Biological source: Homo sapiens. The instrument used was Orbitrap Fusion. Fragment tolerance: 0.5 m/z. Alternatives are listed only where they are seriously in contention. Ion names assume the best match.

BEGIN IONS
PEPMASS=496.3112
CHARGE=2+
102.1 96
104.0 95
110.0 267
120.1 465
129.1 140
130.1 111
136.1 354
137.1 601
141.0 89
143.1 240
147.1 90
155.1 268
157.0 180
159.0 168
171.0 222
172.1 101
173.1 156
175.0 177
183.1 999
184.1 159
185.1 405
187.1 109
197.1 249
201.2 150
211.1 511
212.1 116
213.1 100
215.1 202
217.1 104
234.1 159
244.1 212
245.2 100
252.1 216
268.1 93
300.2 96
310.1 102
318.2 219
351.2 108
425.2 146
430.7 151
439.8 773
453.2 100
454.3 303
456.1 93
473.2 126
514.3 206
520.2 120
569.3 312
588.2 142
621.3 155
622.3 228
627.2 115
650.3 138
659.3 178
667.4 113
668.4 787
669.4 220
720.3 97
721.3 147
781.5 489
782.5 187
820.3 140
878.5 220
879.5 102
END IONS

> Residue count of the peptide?
It contains 8 residues.

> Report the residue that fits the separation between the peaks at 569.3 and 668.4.
The gap is 99.1, which matches valine (V), residue mass 99.1.

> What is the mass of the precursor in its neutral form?
990.608 Da, which is the difference m/z − 1.00728 multiplied by 2.

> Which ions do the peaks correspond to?
155.1: y1 +K(+8.01) | 318.2: y2 +Y | 454.3: y3 +K(+8.01) | 569.3: y4 +D | 668.4: y5 +V | 781.5: y6 +I | 878.5: y7 +P | 439.8: y7++ | 211.1: b2 +LP | 137.1: y1-H2O | 300.2: y2-H2O | 650.3: y5-H2O | 520.2: b5-H2O | 183.1: a2 | 136.1: Imm-Y | 669.4: y5 isotope | 782.5: y6 isotope | 879.5: y7 isotope

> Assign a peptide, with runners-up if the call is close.
LPIVDK(+8.01)YK(+8.01) (confident, 99%)

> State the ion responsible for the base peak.
It is a2 at m/z 183.1: the first 2 residues (LP), charge 1+, minus CO.

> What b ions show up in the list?
b2.

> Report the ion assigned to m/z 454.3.
The peak at m/z 454.3 is y3: the last 3 residues (KYK), charge 1+.